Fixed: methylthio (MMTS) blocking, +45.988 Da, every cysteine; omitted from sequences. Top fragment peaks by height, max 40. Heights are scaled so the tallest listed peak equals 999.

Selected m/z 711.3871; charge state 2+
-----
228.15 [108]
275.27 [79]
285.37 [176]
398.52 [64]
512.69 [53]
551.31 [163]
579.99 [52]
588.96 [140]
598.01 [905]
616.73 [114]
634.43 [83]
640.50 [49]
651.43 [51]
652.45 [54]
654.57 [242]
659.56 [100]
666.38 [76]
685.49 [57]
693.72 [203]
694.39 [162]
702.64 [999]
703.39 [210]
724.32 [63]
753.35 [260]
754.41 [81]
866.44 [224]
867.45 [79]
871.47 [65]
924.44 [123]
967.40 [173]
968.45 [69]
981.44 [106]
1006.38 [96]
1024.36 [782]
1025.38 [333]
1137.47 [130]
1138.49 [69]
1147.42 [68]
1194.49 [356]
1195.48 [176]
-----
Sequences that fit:
* NLGLGTLSDFEKK (99%)
Molecular formula: C63H104N16O21; Calculated mass: 1420.7562 Da; Explained intensity: 81%; Bond coverage: 10 of 12; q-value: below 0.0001; Species: Bemisia tabaci; Observed mass: 1420.760 Da
Peaks accounted for:
  275.27 y2
  551.31 y4
  666.38 y5
  753.35 y6
  866.44 y7
  967.40 y8
  1024.36 y9
  512.69 y9²⁺
  1137.47 y10
  1194.49 y11
  598.01 y11²⁺
  654.57 y12²⁺
  228.15 b2
  285.37 b3
  871.47 b9
  1147.42 b11
  1006.38 y9-H2O
  588.96 y11-H2O²⁺
  651.43 b7-H2O
  652.45 b7-NH3
  702.64 parent-H2O²⁺
  754.41 y6+i
  867.45 y7+i
  968.45 y8+i
  1025.38 y9+i
  1138.49 y10+i
  1195.48 y11+i

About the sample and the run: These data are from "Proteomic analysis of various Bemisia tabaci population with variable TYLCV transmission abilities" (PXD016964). The analysed material came from Bemisia tabaci. Sample conditions: material: whole adult insects; medium: cotton seedlings. Protease used: trypsin. For these measurements the instrument was LTQ Orbitrap Velos. Low-resolution MS/MS; allow 0.5 m/z on fragment masses.